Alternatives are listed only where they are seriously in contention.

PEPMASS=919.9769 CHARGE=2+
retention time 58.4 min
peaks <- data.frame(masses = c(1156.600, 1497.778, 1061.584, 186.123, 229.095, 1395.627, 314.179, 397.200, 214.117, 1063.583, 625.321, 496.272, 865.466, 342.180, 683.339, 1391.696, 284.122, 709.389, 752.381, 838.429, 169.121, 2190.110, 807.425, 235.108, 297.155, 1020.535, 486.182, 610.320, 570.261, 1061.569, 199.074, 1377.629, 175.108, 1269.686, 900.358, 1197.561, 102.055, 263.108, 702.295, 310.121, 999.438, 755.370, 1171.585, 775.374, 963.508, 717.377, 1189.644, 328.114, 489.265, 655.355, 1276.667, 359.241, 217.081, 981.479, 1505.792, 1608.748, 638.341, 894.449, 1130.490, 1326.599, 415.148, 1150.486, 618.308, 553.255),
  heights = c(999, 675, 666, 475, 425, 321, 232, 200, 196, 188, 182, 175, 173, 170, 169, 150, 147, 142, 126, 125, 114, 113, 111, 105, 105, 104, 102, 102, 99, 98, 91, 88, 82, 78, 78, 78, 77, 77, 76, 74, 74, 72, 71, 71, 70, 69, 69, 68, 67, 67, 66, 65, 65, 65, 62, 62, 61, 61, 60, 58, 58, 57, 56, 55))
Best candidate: GGNIPMIPGWVVESPTGK, 90%
Elemental formula: C83H131N21O24S
Error: -0.2 ppm
Bonds covered: 7 of 17
Peak identities: {"102.055": "imm(E)", "186.123": "y2-H2O", "229.095": "b3", "342.180": "b4", "489.265": "y5", "553.255": "b6-NH3", "570.261": "b6", "618.308": "y6", "717.377": "y7", "1156.600": "y11", "1269.686": "y12", "1497.778": "y14"}

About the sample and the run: The digesting enzyme was trypsin.